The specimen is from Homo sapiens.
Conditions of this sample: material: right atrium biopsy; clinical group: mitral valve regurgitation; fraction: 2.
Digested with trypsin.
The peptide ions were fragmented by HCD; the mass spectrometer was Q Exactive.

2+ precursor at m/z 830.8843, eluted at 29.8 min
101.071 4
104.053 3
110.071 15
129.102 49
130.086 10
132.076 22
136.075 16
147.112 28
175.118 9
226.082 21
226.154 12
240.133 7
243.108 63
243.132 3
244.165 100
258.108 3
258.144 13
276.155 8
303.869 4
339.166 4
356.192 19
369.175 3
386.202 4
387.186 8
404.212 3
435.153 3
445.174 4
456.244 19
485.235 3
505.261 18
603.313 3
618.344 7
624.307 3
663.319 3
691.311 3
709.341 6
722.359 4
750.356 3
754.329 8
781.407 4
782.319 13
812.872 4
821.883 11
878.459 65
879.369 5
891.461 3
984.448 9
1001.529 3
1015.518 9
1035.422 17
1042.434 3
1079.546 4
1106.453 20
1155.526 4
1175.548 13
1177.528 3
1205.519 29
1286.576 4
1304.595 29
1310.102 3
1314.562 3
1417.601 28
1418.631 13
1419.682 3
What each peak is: 147.112 [y1 +K], 244.165 [y2 +P], 456.244 [y4 +PD], 891.461 [y8], 1079.546 [y10 +ST], 435.153 [b4], 1035.422 [b9], 1106.453 [b10 +A], 1205.519 [b11 +V], 1417.601 [b13 +PD], 129.102 [y1-18], 130.086 [y1-17], 226.154 [y2-18], 445.174 [b8-18(2+)], 1177.528 [a11], 821.883 [p-18(2+)], 101.071 [immonium Q], 104.053 [immonium M], 110.071 [immonium H]
Sequence: STMDFSTHQAVPDPK
Conf.: 0.99
Modified residues: none; Calculated mass: 1659.7563 Da; Precursor error: -1.3 ppm; Share of listed intensity explained: 44%; Bonds covered: 8 of 14; From protein: Transforming acidic coiled-coil-containing protein 2 (TACC2, O95359); Location: 1206-1220; Species: Homo sapiens; Precursor neutral mass: 1659.754 Da; Order taken from the database: S1-D4, S6-T7, H8-Q9, P12-D13